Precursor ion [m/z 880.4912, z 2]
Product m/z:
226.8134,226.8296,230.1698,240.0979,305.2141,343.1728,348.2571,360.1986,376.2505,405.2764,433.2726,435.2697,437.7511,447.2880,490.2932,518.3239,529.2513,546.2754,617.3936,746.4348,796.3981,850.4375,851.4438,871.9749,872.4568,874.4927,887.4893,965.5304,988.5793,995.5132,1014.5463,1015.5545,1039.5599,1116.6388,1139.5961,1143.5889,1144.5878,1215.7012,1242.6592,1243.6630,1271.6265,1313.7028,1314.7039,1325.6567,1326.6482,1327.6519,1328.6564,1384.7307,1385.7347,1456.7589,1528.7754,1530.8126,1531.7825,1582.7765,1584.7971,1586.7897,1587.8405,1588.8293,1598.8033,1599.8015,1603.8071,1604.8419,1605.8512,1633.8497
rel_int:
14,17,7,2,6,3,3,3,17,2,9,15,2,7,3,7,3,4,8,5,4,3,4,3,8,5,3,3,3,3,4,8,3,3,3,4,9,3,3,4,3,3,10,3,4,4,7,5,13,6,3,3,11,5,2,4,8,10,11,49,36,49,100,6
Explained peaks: y3 +GQR (360.1986), y4 +W (546.2754), y8 (1014.5463), y9 +E (1143.5889), y10 +V (1242.6592), y11 +A (1313.7028), y12 +A (1384.7307), b1 +(+304.21)-A (376.2505), b2 +A (447.2880), b3 +A (518.3239), b4 +V (617.3936), b5 +E (746.4348), b6 +Q (874.4927), y3-NH3 (343.1728), y4-NH3 (529.2513), a1 (348.2571), prec-NH3 2+ (871.9749), cleaved tag (305.2141), y10 isotope (1243.6630)
Match: (+304.21)-AAAVEQLQVWGQR
Confidence in the match: 99%
Other contenders: -
Modified residues: a TMTpro tag on the N-terminus | Precursor mass error: -1.3 ppm | Explained intensity: 17% | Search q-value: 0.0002 | Measured neutral mass: 1758.968 Da | Residues whose order the peaks leave open: L7-V9, G11-R13

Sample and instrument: The proteins were cleaved with trypsin. The mass spectrometer was Orbitrap Fusion Lumos.